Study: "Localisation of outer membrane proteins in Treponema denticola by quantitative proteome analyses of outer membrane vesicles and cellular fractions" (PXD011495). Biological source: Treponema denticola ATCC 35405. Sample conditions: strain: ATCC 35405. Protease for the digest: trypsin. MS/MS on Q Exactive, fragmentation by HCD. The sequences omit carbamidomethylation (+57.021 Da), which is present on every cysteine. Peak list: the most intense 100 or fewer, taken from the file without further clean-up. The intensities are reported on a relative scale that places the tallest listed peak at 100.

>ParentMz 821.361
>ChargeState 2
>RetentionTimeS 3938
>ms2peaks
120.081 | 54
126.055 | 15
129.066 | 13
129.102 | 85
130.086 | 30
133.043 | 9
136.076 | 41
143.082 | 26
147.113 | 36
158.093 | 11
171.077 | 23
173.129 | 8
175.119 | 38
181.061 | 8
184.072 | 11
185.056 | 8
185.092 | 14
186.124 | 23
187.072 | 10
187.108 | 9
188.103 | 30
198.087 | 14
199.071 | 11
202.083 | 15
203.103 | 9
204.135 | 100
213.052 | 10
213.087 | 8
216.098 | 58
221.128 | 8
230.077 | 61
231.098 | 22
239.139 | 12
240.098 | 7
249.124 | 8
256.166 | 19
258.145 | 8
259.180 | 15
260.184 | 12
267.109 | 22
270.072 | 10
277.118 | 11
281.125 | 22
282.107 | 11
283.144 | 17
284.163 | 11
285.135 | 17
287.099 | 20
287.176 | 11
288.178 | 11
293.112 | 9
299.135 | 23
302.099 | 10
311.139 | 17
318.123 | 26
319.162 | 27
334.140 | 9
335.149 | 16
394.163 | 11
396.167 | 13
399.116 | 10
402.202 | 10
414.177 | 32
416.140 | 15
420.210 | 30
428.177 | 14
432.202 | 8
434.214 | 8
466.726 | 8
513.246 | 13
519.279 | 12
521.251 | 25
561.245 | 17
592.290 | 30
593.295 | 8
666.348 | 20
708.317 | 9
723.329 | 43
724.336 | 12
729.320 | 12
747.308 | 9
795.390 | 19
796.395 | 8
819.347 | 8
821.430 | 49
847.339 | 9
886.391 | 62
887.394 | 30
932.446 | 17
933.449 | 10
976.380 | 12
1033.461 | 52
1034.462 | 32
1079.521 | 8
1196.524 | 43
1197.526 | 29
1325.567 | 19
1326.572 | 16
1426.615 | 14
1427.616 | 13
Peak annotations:
| m/z | ion |
|---|---|
| 120.08 | Imm-F |
| 133.04 | Imm-C(cam) |
| 136.08 | Imm-Y |
| 158.09 | y_1-17 |
| 175.12 | y_1 |
| 188.10 | a_2 |
| 198.09 | b_2-18 |
| 199.07 | b_2-17 |
| 216.10 | b_2 |
| 258.15 | internal-ASV |
| 299.14 | b_3-18 |
| 318.12 | y_2-17 |
| 335.15 | y_2 |
| 394.16 | internal-TEY |
| 428.18 | b_4-18 |
| 434.21 | y_3 |
| 521.25 | y_4 |
| 592.29 | y_5 |
| 593.30 | y_5 isotope |
| 723.33 | y_6 |
| 724.34 | y_6 isotope |
| 886.39 | y_7 |
| 887.39 | y_7 isotope |
| 1033.46 | y_8 |
| 1034.46 | y_8 isotope |
| 1196.52 | y_9 |
| 1197.53 | y_9 isotope |
| 1325.57 | y_10 |
| 1326.57 | y_10 isotope |
| 1426.62 | y_11 |
| 1427.62 | y_11 isotope |
Interpretation: NTTEYFYMASVCR (99%)
Modifications: only the fixed ones
Molecular formula: C71H104N18O23S2
Cleavages seen: 11 of 12
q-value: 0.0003
Protein: Tetracenomycin polyketide synthesis O-methyltransferase TcmP, putative (TDE_0301, Q73QZ2)
Taxon: Treponema denticola